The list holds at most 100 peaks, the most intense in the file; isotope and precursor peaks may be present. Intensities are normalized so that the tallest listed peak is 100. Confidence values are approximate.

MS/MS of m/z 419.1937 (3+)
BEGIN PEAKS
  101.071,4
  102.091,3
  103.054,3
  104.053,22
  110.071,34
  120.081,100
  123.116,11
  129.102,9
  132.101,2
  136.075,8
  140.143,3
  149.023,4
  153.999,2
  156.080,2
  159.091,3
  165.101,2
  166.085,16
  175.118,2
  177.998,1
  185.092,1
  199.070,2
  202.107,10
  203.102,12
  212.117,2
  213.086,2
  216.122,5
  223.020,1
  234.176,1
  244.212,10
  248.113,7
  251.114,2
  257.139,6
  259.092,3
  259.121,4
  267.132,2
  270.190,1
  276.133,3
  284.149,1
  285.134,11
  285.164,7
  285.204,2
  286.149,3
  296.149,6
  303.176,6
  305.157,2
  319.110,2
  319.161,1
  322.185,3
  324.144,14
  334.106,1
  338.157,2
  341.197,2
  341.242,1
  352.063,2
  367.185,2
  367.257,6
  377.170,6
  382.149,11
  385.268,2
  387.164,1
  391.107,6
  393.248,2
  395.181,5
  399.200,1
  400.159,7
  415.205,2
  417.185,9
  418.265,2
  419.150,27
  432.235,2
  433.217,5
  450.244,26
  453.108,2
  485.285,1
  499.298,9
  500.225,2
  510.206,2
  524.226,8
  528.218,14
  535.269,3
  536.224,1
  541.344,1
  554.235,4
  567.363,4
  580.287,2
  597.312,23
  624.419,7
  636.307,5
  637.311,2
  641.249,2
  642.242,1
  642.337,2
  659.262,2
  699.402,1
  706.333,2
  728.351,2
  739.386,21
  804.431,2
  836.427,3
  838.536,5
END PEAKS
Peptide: HFDQMFQRF - 0.99
Chemical formula: C58H78N16O14S; Cleavages seen: 7 of 8; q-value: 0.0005; Protein: Polyphosphoinositide phosphatase (FIG4, Q92562); Species: Homo sapiens; Observed mass: 1254.559 Da; Residues whose order the peaks leave open: H1-F2
Explained peaks: y(1) = 166.085, y(2) = 322.185, y(3) = 450.244, y(4) = 597.312, y(5) = 728.351, b(2) = 285.134, b(3) = 400.159, b(4) = 528.218, b(5) = 659.262, y(2)-NH3 = 305.157, y(3)-H2O = 432.235, y(3)-NH3 = 433.217, y(4)-NH3 = 580.287, b(3)-H2O = 382.149, b(4)-H2O = 510.206, b(5)-H2O = 641.249, a(2) = 257.139, a(4) = 500.225, internal FQ = 276.133, internal QR = 285.164, immonium Q = 101.071, immonium M = 104.053, immonium H = 110.071, immonium F = 120.081

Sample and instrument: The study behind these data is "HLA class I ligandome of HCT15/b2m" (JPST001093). The sample was sourced from Homo sapiens. Enzyme: none (no digestion step). What were the spectra measured on? Q Exactive.